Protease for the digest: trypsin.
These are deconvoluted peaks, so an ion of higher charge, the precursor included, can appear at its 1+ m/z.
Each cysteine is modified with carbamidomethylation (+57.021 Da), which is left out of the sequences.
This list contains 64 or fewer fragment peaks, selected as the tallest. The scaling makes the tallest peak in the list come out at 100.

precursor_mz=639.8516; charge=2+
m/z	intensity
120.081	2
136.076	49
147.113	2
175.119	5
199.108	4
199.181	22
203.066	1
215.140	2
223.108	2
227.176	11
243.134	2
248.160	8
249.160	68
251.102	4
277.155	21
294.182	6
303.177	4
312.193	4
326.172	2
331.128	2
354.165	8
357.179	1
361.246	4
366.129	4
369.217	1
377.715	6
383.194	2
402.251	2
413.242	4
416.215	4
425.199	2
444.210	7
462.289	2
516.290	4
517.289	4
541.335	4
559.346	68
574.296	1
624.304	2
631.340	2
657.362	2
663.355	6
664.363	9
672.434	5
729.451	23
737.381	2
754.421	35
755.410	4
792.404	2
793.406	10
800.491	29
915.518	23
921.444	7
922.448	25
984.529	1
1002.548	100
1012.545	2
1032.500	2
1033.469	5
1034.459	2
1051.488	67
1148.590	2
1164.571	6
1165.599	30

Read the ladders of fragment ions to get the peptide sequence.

The 2+ precursor ion, m/z 639.8516, has neutral mass 1277.689 Da.

y series from the C-terminal end, starting value H2O + H+ (19.018):
y1 147.113: +128.095 = K
y2 248.160: +101.047 = T
y3 361.246: +113.086 = L/I
y4 462.289: +101.043 = T
y5 559.346: +97.057 = P
y6 672.434: +113.088 = L/I
y7 729.451: +57.017 = G
y8 800.491: +71.040 = A
y9 915.518: +115.027 = D
y10 1002.548: +87.030 = S
y11 1165.599: +163.051 = Y
From the final y ion to the full peptide (MH+): 113.10 = L/I

The peptide matched here is IYSDAGLPTITK; its mass is calculated as 1277.687 Da. Caveat: nothing in these steps tells L from I.

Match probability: 0.99
Annotation: 1002.55 = y10 | 559.35 = y5 | 249.16 = a2 | 136.08 = immonium Y | 1165.60 = y11 | 800.49 = y8 | 729.45 = y7 | 915.52 = y9 | 277.16 = b2 | 248.16 = y2 | 294.18 = int LPT-H2O | 672.43 = y6 | 199.11 = int PT | 413.24 = int PTIT | 251.10 = int YS | 361.25 = y3 | 312.19 = int LPT | 541.34 = y5-H2O | 366.13 = int YSD | 331.13 = int SDAG | 147.11 = y1 | 215.14 = int TI | 462.29 = y4 | 223.11 = int YS-CO | 1148.59 = y11-NH3 | 631.34 = precursor-NH3++ | 574.30 = y11-H2O++ | 984.53 = y10-H2O | 357.18 = int DAGL | 203.07 = int SD